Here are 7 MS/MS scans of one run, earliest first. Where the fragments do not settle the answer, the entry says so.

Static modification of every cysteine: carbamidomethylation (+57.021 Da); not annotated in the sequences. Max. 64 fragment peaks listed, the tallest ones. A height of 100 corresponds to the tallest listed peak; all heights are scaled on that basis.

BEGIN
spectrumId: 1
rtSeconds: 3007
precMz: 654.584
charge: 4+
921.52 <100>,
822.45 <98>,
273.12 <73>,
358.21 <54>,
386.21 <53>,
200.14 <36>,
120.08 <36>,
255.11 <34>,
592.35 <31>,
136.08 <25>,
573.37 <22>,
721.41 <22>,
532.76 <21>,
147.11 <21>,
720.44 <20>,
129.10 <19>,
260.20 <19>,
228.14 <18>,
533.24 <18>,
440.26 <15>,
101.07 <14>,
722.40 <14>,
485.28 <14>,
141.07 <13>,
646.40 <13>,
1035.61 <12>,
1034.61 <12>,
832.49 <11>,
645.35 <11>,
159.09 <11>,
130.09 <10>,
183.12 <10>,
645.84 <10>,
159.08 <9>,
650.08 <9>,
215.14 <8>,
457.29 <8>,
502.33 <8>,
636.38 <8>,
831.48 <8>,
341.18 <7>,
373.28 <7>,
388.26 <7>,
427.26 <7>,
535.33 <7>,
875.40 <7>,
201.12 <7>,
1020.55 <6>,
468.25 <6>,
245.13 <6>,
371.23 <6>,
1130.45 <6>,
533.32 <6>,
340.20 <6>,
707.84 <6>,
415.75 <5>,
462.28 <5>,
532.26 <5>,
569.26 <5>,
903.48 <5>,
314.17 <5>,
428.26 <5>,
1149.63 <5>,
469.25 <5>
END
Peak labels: y(1) 147.11 | y(2) 260.20 | y(3) 373.28 | y(4) 502.33 | y(5) 573.37 | y(6) 720.44 | y(9) 1020.55 | b(2) 228.14 | b(13)(3+) 532.26 | y(1)-H2O 129.10 | y(1)-NH3 130.09 | y(7)-H2O(2+) 415.75 | b(5)-NH3 569.26 | b(12)-NH3(2+) 707.84 | b(15)-NH3(2+) 875.40 | a(1) 101.07 | a(2) 200.14 | p-NH3(4+) 650.08 | internal AEL 314.17 | internal QKE 386.21 | internal AELL 427.26 | imm(F) 120.08 | imm(Y) 136.08
Possible peptides:
1) QVDKDFNAQKEQYGDQFAELLK isolated at M+1, probability 0.80
2) QVDKDFN[+0.9840]AQKEQYGDQFAELLK, probability 0.05
The extra dalton could be deamidation or an isotope peak.

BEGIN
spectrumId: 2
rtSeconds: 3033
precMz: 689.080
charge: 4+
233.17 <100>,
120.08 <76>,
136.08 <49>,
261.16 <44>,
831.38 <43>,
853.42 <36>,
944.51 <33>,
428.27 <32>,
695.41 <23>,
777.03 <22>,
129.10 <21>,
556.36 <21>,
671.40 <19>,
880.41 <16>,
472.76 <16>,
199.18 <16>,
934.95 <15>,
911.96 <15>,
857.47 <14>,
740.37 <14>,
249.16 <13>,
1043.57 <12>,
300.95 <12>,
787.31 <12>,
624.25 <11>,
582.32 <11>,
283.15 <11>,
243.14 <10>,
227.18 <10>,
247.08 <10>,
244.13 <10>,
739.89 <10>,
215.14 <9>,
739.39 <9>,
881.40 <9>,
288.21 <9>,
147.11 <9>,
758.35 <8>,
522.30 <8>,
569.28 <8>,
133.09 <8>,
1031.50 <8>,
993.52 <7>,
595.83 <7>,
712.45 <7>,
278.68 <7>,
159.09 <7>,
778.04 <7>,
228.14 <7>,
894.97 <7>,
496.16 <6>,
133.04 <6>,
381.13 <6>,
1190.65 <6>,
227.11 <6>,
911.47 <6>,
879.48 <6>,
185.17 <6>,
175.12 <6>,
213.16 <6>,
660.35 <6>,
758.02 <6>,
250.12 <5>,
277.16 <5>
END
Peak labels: y(1) 175.12 | y(4) 428.27 | y(5) 556.36 | y(5)(2+) 278.68 | y(6) 671.40 | y(7) 857.47 | y(8) 944.51 | y(8)(2+) 472.76 | y(9) 1043.57 | y(9)(2+) 522.30 | y(10) 1190.65 | y(10)(2+) 595.83 | y(11)(2+) 660.35 | y(12)(2+) 740.37 | y(14)(2+) 853.42 | y(14)(3+) 569.28 | y(15)(2+) 934.95 | y(18)(3+) 758.02 | y(19)(3+) 777.03 | y(20)(3+) 831.38 | y(21)(3+) 880.41 | b(2) 261.16 | a(2) 233.17 | internal PE 227.11 | internal DK 244.13 | internal YGC 381.13 | internal YGCD 496.16 | imm(F) 120.08 | imm(C(cam)) 133.04 | imm(Y) 136.08 | imm(W) 159.09
Possible peptides:
1) IFYGCDKYPECEFVSWDKPVGR isolated at M+1, probability 0.70
2) LFYGCDKYPECEFVSWDKPVGR isolated at M+1, probability 0.30
The I/L forms fit the peaks equally well.

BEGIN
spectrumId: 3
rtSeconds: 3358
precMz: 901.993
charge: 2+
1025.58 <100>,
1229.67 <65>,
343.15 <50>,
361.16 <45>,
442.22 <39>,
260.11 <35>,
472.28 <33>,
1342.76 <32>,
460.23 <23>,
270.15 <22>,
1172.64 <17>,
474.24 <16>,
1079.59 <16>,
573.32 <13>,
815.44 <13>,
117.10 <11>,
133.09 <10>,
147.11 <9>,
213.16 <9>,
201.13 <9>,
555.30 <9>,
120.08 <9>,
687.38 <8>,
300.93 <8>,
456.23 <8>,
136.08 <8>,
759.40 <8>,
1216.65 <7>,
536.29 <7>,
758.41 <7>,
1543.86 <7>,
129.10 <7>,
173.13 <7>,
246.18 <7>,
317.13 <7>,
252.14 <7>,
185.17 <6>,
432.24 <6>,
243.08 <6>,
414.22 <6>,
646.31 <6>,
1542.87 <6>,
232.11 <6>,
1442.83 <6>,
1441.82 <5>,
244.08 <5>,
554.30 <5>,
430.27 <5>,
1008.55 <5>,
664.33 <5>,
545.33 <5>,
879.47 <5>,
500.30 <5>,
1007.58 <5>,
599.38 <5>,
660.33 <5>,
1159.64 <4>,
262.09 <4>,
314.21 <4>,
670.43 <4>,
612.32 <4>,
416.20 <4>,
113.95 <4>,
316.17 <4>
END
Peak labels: y(1) 147.11 | y(2) 246.18 | y(4) 472.28 | y(6) 687.38 | y(7) 758.41 | y(8) 815.44 | y(10) 1025.58 | y(11) 1172.64 | y(12) 1229.67 | y(13) 1342.76 | y(14) 1441.82 | y(15) 1542.87 | b(2) 260.11 | b(3) 361.16 | b(4) 460.23 | y(1)-H2O 129.10 | y(10)-NH3 1008.55 | b(3)-H2O 343.15 | b(4)-H2O 442.22 | b(5)-H2O 555.30 | b(6)-H2O 612.32 | b(7)-H2O 759.40 | a(2) 232.11 | a(4) 432.24 | internal TV-CO 173.13 | internal VI-CO 185.17 | internal TV 201.13 | internal VI 213.16 | internal CT-H2O 244.08 | internal CT 262.09 | internal TVI 314.21 | internal CTVI 474.24 | internal PLGANT 554.30 | imm(F) 120.08 | y(14) M+1 1442.83 | y(15) M+1 1543.86
Possible peptides:
1) VCTVIGFPLGANTPEVK isolated at M+1, probability 0.99
Share of listed intensity explained: 76%; Bond coverage: 12 of 16; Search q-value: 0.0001; Order not fixed by the main ion series: V1-C2, P8-L9, N12-T13, P14-E15

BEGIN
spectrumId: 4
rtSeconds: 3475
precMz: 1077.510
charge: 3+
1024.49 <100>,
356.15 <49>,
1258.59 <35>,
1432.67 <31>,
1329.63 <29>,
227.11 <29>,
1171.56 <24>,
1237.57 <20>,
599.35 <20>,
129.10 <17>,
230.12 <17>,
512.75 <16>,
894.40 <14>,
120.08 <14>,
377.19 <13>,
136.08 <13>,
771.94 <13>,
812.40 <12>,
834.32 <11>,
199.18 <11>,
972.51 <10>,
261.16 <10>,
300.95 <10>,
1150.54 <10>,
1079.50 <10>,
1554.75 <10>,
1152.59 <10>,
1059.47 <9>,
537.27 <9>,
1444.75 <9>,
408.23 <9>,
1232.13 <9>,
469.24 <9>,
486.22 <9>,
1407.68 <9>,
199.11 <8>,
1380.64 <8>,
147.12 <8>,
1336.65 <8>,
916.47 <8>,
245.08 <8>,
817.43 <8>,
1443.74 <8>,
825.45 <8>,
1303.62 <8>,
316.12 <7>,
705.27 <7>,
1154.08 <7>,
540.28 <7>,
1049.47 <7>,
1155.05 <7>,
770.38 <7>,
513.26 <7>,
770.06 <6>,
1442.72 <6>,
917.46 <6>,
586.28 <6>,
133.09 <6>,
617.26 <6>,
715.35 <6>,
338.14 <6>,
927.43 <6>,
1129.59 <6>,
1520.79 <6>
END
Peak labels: y(1) 147.12 | y(2) 261.16 | y(3) 408.23 | y(4) 537.27 | y(6) 812.40 | y(7) 927.43 | y(8) 1024.49 | y(8)(2+) 512.75 | y(9) 1171.56 | y(9)(2+) 586.28 | y(10) 1258.59 | y(11) 1329.63 | y(12) 1442.72 | b(5) 599.35 | b(7) 825.45 | b(8) 972.51 | b(11) 1303.62 | b(12) 1432.67 | b(15)(2+) 894.40 | y(1)-H2O 129.10 | y(13)-NH3 1554.75 | internal EP-CO 199.11 | internal EP 227.11 | internal DE 245.08 | internal EPE-H2O 338.14 | internal EPE 356.15 | internal PEEI 469.24 | internal PDFQE 617.26 | imm(F) 120.08
Possible peptides:
1) KIIDEPEFSEDEPEEIASFPDFQEFNK isolated at M+1, probability 0.99
Share of listed intensity explained: 62%; Bond coverage: 16 of 26; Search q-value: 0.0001; Order not fixed by the main ion series: K1-E5, P6-E7, S9-D11, P13-E15, F22-Q23

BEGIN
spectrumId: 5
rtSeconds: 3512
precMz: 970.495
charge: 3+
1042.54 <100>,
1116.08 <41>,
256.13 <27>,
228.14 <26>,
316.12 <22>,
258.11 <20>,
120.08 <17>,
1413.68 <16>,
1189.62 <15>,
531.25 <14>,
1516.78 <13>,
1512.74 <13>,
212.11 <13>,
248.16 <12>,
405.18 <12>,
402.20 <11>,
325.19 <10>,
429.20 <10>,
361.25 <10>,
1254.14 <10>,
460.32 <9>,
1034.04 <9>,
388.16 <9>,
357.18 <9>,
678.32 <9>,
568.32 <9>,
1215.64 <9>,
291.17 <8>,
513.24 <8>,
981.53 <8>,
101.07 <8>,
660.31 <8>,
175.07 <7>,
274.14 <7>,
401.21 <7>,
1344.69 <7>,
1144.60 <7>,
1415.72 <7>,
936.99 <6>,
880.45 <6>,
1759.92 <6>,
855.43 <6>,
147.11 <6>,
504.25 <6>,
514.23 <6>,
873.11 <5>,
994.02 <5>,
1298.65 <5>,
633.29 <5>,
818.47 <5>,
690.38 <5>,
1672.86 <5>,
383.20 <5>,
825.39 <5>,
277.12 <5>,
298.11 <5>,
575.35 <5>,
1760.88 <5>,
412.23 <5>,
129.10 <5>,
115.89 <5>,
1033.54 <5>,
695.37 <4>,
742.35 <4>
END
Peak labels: y(1) 147.11 | y(2) 248.16 | y(3) 361.25 | y(4) 460.32 | y(5) 575.35 | y(6) 690.38 | y(7) 818.47 | y(8) 981.53 | y(9) 1144.60 | y(10) 1215.64 | y(11) 1344.69 | y(12) 1415.72 | y(13) 1516.78 | y(15) 1672.86 | y(16) 1759.92 | y(16)(2+) 880.45 | y(17)(2+) 936.99 | y(18)(2+) 994.02 | y(19)(2+) 1042.54 | y(20)(2+) 1116.08 | y(21)(2+) 1189.62 | y(22)(2+) 1254.14 | b(2) 175.07 | b(3) 274.14 | b(4) 402.20 | b(5) 531.25 | b(6) 678.32 | b(7) 825.39 | y(1)-H2O 129.10 | y(19)-H2O(2+) 1033.54 | y(19)-NH3(2+) 1034.04 | b(3)-H2O 256.13 | b(5)-H2O 513.24 | b(5)-NH3 514.23 | b(6)-H2O 660.31 | internal PN 212.11 | internal VQ 228.14 | internal QE 258.11 | internal EF 277.12 | internal PNL 325.19 | internal VQE 357.18 | internal VTAE 401.21 | internal QEF 405.18 | internal VQEF 504.25 | internal PNLSGV 568.32 | imm(Q) 101.07 | imm(F) 120.08
Possible peptides:
1) SSVQEFFPNLSGVTAEAYYKDDVLTK isolated at M+1, probability 0.99
Share of listed intensity explained: 81%; Bond coverage: 23 of 25; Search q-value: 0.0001; Order not fixed by the main ion series: G12-V13

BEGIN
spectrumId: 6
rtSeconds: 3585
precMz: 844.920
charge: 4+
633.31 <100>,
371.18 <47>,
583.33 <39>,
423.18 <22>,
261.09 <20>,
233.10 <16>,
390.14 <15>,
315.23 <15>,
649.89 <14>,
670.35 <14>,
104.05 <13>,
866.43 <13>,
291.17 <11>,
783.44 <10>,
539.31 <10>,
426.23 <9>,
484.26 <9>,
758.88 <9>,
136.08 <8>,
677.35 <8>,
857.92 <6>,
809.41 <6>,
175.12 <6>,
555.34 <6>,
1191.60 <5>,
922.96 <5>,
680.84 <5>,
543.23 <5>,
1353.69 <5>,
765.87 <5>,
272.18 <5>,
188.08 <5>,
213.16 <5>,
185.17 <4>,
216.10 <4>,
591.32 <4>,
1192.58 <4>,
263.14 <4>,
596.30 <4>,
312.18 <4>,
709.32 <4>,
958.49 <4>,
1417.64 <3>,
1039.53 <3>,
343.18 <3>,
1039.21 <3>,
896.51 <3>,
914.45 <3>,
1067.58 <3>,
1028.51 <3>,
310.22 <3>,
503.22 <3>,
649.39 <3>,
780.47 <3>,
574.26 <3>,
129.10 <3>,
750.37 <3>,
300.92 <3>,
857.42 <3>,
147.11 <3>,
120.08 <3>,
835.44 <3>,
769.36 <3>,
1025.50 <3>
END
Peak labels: y(1) 175.12 | y(2) 312.18 | y(3) 426.23 | y(4) 539.31 | y(5) 670.35 | y(6) 783.44 | y(9) 1067.58 | y(10)(2+) 591.32 | y(12) 1353.69 | y(12)(2+) 677.35 | y(13)(2+) 758.88 | y(14)(2+) 809.41 | y(15)(2+) 866.43 | y(16)(2+) 922.96 | b(2) 261.09 | b(3) 390.14 | b(4) 503.22 | b(5) 574.26 | b(12) 1417.64 | b(12)(2+) 709.32 | b(13)(2+) 765.87 | y(13)-NH3(2+) 750.37 | y(15)-H2O(2+) 857.42 | y(15)-NH3(2+) 857.92 | y(16)-NH3(2+) 914.45 | a(2) 233.10 | imm(M) 104.05 | imm(Y) 136.08
Possible peptides:
1) MEELAVCHLYGNLLNTYGDNGNLLMLNHR isolated at M+2, probability 0.99
Share of listed intensity explained: 37%; Bond coverage: 18 of 28; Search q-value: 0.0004; Order not fixed by the main ion series: M1-E2, V6-N12, G18-D19, G21-L23

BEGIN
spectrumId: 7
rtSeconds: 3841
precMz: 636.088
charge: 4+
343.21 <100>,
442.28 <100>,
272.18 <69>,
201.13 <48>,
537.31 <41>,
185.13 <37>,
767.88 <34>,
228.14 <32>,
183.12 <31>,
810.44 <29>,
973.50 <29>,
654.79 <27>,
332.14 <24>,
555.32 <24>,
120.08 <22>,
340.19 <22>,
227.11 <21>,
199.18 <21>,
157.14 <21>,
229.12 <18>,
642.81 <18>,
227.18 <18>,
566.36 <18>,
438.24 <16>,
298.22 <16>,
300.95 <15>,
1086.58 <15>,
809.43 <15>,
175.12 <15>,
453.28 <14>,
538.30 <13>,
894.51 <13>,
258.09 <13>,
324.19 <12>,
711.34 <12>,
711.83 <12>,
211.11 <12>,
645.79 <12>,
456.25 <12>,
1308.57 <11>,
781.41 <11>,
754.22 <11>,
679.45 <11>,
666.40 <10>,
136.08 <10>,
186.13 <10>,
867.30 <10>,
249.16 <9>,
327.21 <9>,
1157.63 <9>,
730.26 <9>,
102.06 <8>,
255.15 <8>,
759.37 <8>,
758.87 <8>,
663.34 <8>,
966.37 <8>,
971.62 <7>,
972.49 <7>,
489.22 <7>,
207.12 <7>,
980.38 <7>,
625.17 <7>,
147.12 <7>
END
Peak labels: y(1) 175.12 | y(2) 272.18 | y(3) 343.21 | y(4) 442.28 | y(12) 1308.57 | y(12)(2+) 654.79 | y(13)(2+) 711.34 | y(14)(2+) 767.88 | b(2) 229.12 | b(4) 456.25 | b(5) 555.32 | b(7) 781.41 | b(8) 894.51 | y(2)-NH3 255.15 | y(6)-H2O 666.40 | y(9)-NH3(2+) 489.22 | y(12)-H2O(2+) 645.79 | y(14)-H2O(2+) 758.87 | y(14)-NH3(2+) 759.37 | b(2)-H2O 211.11 | b(3)-H2O 324.19 | b(4)-H2O 438.24 | b(5)-H2O 537.31 | a(1) 102.06 | a(2) 201.13 | internal LI-CO 199.18 | internal PE 227.11 | internal LI 227.18 | internal LN 228.14 | internal PC 258.09 | internal VLN 327.21 | internal PEL 340.19 | internal PELI 453.28 | internal PELIL 566.36 | internal PCGNGD[+23.9581] 625.17 | internal PELILI 679.45
Possible peptides:
1) EVLNVPELILIPCGNGDEIVAPR + an aluminium ion in place of three protons (+23.958 Da) (site open), probability 0.40

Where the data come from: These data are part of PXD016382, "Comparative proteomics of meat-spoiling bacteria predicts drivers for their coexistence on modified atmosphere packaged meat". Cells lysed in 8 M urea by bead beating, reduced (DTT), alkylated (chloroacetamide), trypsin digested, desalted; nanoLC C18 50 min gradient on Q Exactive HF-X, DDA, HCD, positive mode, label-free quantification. Cleaved with trypsin. The mass spectrometer used was Q Exactive HF-X, with HCD as the fragmentation method.